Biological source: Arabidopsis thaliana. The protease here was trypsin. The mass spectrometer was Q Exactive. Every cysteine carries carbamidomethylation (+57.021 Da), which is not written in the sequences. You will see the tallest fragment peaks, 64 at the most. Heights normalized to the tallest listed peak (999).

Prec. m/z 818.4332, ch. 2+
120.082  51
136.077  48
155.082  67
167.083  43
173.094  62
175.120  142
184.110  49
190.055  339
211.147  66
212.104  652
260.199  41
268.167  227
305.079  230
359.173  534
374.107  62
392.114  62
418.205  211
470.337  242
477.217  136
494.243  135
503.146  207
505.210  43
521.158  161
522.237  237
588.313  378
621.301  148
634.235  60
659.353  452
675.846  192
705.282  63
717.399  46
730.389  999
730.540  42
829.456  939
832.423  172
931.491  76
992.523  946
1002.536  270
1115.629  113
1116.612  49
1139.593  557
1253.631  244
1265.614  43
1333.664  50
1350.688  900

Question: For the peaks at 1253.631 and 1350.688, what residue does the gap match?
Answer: The spacing of 97.057 matches proline (P), whose residue mass is 97.053.

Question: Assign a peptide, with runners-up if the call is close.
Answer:
- ATLPNFYVAAGIGGER - 0.99

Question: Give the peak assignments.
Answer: y1 175.12, y4 418.21, y6 588.31, y7 659.35, y8 730.39, y9 829.46, y10 992.52, y11 1139.59, y12 1253.63, y13 1350.69, y13++ 675.85, b2 173.09, y13-NH3 1333.66, b2-H2O 155.08, b3-H2O 268.17, int. PN-CO 184.11, int. LP 211.15, int. PN 212.10, int. PNF 359.17, int. PNFY 522.24, immonium F 120.08, immonium Y 136.08

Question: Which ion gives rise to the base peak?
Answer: m/z 730.389 is y8: the last 8 residues (AAGIGGER), charge 1+.

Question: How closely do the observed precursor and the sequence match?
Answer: Referenced to the computed m/z of 818.4281, the error is +6.2 ppm.